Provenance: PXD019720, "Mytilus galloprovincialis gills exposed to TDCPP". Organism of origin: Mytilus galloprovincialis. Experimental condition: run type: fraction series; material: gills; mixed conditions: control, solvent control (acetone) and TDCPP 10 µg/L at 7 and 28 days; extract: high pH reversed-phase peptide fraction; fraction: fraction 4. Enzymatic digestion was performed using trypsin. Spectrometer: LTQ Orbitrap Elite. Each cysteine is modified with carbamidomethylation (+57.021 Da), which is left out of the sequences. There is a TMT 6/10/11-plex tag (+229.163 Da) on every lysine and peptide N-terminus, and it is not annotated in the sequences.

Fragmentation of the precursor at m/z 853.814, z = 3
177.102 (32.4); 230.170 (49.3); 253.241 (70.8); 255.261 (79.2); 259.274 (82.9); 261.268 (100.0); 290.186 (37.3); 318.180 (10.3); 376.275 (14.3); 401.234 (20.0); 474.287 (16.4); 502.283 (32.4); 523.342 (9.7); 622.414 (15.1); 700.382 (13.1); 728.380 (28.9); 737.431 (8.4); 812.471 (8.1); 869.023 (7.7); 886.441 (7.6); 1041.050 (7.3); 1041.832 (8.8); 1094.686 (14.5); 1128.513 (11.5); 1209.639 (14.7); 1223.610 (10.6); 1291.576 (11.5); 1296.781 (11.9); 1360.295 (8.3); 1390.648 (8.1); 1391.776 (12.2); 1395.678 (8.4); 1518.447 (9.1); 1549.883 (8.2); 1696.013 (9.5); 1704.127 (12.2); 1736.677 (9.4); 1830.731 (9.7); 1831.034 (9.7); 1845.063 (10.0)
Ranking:
1) GNTPEPVSPDELKDVFK 99%
Intensity explained: 28%; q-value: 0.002; Neutral mass: 2558.420 Da
Identified fragments: 230.170 = cleaved tag; 376.275 = y(1); 401.234 = b(2); 474.287 = a(3); 502.283 = b(3); 523.342 = y(2); 622.414 = y(3); 700.382 = a(5); 728.380 = b(5); 737.431 = y(4); 812.471 = PDELK internal; 1094.686 = y(5); 1223.610 = b(10)